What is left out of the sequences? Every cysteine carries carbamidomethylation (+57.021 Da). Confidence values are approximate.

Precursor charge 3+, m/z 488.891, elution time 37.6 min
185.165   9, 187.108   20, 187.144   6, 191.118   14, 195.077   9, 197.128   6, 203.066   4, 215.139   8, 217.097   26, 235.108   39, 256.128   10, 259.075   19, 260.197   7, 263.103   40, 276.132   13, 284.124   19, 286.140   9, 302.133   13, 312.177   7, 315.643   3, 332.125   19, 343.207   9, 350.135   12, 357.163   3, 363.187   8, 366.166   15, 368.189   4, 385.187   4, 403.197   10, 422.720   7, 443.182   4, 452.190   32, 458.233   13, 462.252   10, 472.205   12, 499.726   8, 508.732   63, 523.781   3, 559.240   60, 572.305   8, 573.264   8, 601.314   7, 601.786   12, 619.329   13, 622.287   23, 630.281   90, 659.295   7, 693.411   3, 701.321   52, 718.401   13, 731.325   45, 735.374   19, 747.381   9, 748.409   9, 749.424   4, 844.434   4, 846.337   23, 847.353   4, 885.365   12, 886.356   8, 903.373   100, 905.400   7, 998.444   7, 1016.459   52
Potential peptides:
#1 FDSVLGDTASCHR, 0.99
Chemical formula: C60H93N19O22S | Calculated monoisotopic mass: 1463.6463 Da | Intensity explained: 63% | Backbone bonds with an ion: 10 of 12 | Observed mass: 1463.651 Da | Order taken from the database: G6-D7, H12-R13
Peak labels: [(187.108, "int. SV"), (203.066, "int. DS"), (235.108, "a2"), (263.103, "b2"), (284.124, "int. DSV-H2O"), (286.140, "int. LGD"), (302.133, "int. DSV"), (312.177, "y2"), (315.643, "y5++"), (332.125, "b3-H2O"), (350.135, "b3"), (357.163, "y6-H2O++"), (366.166, "y6++"), (443.182, "y8-H2O++"), (452.190, "y8++"), (472.205, "y3"), (499.726, "y9-H2O++"), (508.732, "y9++"), (559.240, "y4"), (601.786, "y11++"), (630.281, "y5"), (659.295, "y12++"), (731.325, "y6"), (885.365, "y8-H2O"), (903.373, "y8"), (998.444, "y9-H2O"), (1016.459, "y9")]

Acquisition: The analysed material came from Homo sapiens. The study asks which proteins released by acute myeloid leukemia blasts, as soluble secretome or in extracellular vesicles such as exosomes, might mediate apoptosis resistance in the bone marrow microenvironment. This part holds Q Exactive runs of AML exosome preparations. Experimental condition: material: exosomes (extracellular vesicles) from AML blasts; clinical group: acute myeloid leukemia; method: LC-MS/MS, Q Exactive. Fragmentation type: HCD.